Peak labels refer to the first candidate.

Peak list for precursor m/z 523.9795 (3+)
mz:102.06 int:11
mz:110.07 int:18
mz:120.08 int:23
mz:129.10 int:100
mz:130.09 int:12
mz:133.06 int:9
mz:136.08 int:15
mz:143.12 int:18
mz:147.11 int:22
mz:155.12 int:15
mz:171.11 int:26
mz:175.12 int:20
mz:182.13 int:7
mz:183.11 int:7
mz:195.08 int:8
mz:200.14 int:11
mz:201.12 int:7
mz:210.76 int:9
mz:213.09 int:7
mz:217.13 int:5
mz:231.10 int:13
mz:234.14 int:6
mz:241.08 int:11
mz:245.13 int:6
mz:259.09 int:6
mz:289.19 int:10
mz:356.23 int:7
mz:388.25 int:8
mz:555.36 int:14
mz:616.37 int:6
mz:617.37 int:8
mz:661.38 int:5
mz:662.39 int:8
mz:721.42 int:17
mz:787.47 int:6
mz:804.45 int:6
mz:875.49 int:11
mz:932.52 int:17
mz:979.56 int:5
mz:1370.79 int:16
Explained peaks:
175.12	y1 +R
555.36	y5
356.23	y6 2+ +R
1370.79	y13
721.42	y14 2+ +A
200.14	b2 +KA
979.56	y9-NH3
182.13	b2-H2O
183.11	b2-NH3
661.38	b13-NH3 2+
120.08	imm(F)
ID: KAGFGLVADRPLIGR
Estimated confidence: 90%
Close rivals: -
Elemental formula: C71H120N22O18 | Calculated mass: 1568.9151 Da | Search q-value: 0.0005 | Neutral mass: 1568.917 Da

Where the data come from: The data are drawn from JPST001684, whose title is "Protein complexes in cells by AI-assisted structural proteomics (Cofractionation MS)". The material is from Bacillus subtilis subsp. subtilis str. 168. The protein sample was treated with trypsin for digestion. The data come from Q Exactive.